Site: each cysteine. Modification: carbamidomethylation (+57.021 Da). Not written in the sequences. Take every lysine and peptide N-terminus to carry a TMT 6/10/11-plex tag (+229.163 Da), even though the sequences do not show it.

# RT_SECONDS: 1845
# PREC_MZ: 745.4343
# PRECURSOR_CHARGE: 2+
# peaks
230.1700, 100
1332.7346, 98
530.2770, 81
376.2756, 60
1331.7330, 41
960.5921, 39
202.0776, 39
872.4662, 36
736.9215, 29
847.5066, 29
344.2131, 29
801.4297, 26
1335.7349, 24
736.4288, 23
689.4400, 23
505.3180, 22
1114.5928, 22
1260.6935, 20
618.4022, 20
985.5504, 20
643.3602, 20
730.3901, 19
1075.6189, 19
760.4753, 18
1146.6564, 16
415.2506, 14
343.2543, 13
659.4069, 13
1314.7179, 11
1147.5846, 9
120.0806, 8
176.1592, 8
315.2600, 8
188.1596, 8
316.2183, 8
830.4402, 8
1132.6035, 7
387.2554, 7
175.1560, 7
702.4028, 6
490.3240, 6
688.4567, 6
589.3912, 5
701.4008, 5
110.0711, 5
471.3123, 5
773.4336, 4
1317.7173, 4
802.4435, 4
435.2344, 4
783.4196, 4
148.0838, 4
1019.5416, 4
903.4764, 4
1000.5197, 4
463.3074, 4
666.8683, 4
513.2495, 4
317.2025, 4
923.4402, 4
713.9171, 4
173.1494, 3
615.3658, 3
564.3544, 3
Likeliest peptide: NADLSAALEK
Certainty: high, 99%
Modifications: only the fixed ones
Chemical formula: C59[13C]8H114N14[15N]2O21
Precursor mass error: -0.9 ppm
Explained intensity: 63%
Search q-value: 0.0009
Protein match: Large ribosomal subunit protein bL9 (rplI, A0A1Z3W0V5)
Position in protein: 95-104
Observed mass: 1488.854 Da
Peptide ends: one end was not made by the enzyme
Fragment assignments:
- 376.2756: y1
- 505.3180: y2
- 618.4022: y3
- 689.4400: y4
- 760.4753: y5
- 847.5066: y6
- 960.5921: y7
- 1075.6189: y8
- 1146.6564: y9
- 344.2131: b1
- 415.2506: b2
- 530.2770: b3
- 643.3602: b4
- 730.3901: b5
- 801.4297: b6
- 872.4662: b7
- 985.5504: b8
- 1114.5928: b9
- 513.2495: b3-NH3
- 783.4196: b6-H2O
- 316.2183: a1
- 387.2554: a2
- 615.3658: a4
- 702.4028: a5
- 773.4336: a6
- 736.4288: parent-H2O(2+)
- 736.9215: parent-NH3(2+)
- 230.1700: tag ion

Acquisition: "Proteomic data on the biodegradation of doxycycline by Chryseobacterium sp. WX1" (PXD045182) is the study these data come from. Biological source: Chryseobacterium sp. P567. The sample: strain: WX1; material: cells; time: 24 h; medium: doxycycline degradation medium. Proteins were subjected to digestion with trypsin. Acquisition details: instrument Orbitrap Exploris 480, fragmentation HCD.